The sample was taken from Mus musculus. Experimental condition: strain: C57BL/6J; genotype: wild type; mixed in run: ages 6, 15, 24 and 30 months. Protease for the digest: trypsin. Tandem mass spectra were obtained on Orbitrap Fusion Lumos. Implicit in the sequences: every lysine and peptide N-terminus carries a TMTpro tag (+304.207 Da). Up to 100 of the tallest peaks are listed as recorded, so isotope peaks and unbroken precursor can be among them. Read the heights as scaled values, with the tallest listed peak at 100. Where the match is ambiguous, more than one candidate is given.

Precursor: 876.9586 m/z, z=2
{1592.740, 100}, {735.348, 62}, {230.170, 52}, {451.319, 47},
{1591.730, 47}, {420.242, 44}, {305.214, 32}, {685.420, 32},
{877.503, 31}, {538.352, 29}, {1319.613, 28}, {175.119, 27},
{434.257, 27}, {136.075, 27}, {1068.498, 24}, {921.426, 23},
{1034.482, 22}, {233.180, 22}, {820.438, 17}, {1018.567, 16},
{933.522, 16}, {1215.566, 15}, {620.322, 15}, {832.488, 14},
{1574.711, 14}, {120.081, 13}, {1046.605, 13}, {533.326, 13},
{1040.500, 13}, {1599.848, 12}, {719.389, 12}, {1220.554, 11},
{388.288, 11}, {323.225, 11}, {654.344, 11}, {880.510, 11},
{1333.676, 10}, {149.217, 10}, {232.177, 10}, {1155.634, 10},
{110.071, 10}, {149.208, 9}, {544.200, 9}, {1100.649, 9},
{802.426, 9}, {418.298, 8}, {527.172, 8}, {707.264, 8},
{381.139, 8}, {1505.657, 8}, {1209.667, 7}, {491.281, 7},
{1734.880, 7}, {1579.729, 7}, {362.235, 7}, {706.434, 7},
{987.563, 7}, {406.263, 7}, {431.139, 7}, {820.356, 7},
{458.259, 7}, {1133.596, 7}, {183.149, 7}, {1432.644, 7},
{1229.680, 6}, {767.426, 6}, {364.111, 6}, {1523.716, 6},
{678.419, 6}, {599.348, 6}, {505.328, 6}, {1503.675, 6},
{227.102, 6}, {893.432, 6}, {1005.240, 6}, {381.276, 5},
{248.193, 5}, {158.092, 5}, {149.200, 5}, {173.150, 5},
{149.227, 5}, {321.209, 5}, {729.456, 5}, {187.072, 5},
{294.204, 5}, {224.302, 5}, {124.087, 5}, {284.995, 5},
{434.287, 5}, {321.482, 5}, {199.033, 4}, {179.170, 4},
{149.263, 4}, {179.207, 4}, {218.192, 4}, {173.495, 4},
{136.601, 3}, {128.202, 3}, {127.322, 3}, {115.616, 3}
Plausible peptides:
1. DAEDWFFSK, confident
Intensity explained: 31%; Bonds covered: 8 of 8; Measured neutral mass: 1751.903 Da; Stretches of unproven order: none
Annotated peaks: Imm-F at 120.081 | cleaved tag at 305.214 | b1 at 420.242 | y1 at 451.319 | b2 at 491.281 | y2 at 538.352 | b3 at 620.322 | y3 at 685.420 | b4 at 735.348 | y4 at 832.488 | a5 at 893.432 | b5 at 921.426 | y5 at 1018.567 | a6 at 1040.500 | b6 at 1068.498 | y6 at 1133.596 | b7 at 1215.566 | y8 at 1333.676